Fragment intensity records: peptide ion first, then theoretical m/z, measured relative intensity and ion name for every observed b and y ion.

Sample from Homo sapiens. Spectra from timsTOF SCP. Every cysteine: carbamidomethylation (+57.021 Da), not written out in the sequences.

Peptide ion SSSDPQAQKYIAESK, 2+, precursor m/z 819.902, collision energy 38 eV
363.187 52 y3
377.130 58 b4
434.225 100 y4
602.242 10 b6
966.525 35 y8
1205.580 18 b11

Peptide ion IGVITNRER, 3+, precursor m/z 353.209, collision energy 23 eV
270.181 36 b3
287.656 39 y4++
304.162 17 y2
338.180 63 y5++
394.722 57 y6++
444.257 59 y7++
460.263 16 y3
472.767 100 y8++
574.306 24 y4
675.353 73 y5
788.437 20 y6

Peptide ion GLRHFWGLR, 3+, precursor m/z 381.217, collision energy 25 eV
327.214 65 b3
345.224 27 y3
464.273 8 b4
486.270 63 y7++
531.304 100 y4
611.341 37 b5

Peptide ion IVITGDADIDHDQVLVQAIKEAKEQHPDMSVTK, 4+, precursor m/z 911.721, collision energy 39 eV
213.160 84 b2
326.244 64 b3
347.229 65 y3
427.292 67 b4
434.261 14 y4
457.724 86 y8++
484.313 36 b5
565.301 11 y5
599.340 85 b6
670.377 73 b7
697.333 41 b13++
746.868 69 b14++
777.381 96 y7
803.410 67 b15++
814.409 100 y14++
914.440 49 y8
916.973 76 b17++
1171.541 11 y10
1190.139 49 y21++
1393.659 14 b13